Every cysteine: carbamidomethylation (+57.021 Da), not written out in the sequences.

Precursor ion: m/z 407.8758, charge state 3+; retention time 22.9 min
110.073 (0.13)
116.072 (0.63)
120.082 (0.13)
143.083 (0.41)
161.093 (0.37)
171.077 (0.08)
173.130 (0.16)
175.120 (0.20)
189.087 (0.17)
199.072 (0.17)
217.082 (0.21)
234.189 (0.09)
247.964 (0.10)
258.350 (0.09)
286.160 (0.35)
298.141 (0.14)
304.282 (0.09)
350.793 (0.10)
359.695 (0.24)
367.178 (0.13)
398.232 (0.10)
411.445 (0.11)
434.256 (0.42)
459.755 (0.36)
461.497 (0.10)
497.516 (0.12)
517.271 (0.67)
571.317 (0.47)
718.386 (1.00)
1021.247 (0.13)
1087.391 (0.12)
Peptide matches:
#1 STDTVFHMKR [0.99]
Formula: C52H84N16O16S | Precursor mass error: +6.8 ppm | Matched intensity: 65% | Bond coverage: 6 of 9 | Residues the ladder does not order: S1-T2, T4-V5, M8-K9
Ions assigned: 110.073: H immonium; 120.082: F immonium; 161.093: a2; 171.077: b2-H2O; 175.120: y1; 189.087: b2; 199.072: internal TD-H2O; 217.082: internal TD; 286.160: y4^2; 359.695: y5^2; 434.256: y3; 459.755: y7^2; 517.271: y8^2; 571.317: y4; 718.386: y5

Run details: Source species: Homo sapiens. Digestion enzyme: trypsin. These are HCD spectra.